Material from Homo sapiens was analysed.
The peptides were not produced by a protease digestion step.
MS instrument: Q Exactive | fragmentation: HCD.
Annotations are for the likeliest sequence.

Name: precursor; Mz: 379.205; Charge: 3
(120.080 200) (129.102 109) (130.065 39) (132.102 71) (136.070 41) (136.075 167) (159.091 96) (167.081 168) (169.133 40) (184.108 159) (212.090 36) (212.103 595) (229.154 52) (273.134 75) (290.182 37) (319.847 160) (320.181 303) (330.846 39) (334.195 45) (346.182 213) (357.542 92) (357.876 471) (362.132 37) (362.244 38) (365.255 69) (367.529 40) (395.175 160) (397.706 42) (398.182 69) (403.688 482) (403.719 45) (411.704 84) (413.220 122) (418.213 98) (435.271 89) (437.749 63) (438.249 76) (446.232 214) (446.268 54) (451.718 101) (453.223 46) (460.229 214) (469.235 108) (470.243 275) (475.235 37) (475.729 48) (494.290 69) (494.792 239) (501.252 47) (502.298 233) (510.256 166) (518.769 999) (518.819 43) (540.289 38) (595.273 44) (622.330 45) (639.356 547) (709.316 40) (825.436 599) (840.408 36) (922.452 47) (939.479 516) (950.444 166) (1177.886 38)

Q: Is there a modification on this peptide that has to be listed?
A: Nope.

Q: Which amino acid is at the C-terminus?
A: Valine, symbol V.

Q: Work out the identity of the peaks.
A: 502.298 y(4); 639.356 y(5); 320.181 y(5)^2; 825.436 y(6); 413.220 y(6)^2; 939.479 y(7); 470.243 y(7)^2; 518.769 y(8)^2; 346.182 y(8)^3; 453.223 b(7)^2; 622.330 y(5)-17; 922.452 y(7)-17; 510.256 y(8)-17^2; 501.252 b(8)-17^2; 169.133 a(2); 184.108 internal PN-28; 212.103 internal PN; 398.182 internal PNW; 595.273 internal WHRD; 159.091 imm. W

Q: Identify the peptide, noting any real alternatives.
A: VPNWHRDLV (confidence 99%)